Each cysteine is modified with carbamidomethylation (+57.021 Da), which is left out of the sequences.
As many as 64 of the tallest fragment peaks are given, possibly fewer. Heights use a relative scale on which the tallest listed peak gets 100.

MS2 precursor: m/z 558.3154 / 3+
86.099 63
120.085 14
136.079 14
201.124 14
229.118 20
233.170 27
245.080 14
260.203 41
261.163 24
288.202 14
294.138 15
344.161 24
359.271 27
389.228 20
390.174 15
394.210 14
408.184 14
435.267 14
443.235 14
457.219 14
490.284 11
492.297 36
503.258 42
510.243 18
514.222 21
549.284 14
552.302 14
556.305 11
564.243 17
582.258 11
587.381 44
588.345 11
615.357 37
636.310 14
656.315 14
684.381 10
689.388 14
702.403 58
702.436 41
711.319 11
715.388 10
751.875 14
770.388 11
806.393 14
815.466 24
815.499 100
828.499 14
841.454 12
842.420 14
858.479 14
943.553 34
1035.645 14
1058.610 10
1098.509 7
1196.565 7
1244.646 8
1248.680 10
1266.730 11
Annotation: 260.20 (y2); 359.27 (y3); 587.38 (y5); 702.40 (y6); 815.50 (y7); 943.55 (y9); 261.16 (b2); 389.23 (b3); 503.26 (b4); 684.38 (y6-H2O); 1266.73 (y12-H2O); 770.39 (b7-NH3); 233.17 (a2); 552.30 (precursor-H2O(3+)); 86.10 (immonium L/I); 120.09 (immonium F)
Sequence: IFQNLNGALDEVVLK, 99%
Modifications: none
Chemical formula: C76H125N19O23
Monoisotopic mass: 1671.9196 Da
Error: +2.9 ppm
Cleavages seen: 9 of 14
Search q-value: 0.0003
Protein: Multifunctional procollagen lysine hydroxylase and glycosyltransferase LH3 (PLOD3, O60568)
Measured neutral mass: 1671.924 Da
Residues the ladder does not order: I1-F2, L5-N6, G7-A8, E11-V12, L14-K15

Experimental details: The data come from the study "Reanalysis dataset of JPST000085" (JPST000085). The origin of the sample is Homo sapiens. Recorded for this sample: strain: 585A1 induced pluripotent stem cell line; material: cells. Digestion was done with trypsin. Source instrument: TripleTOF 5600.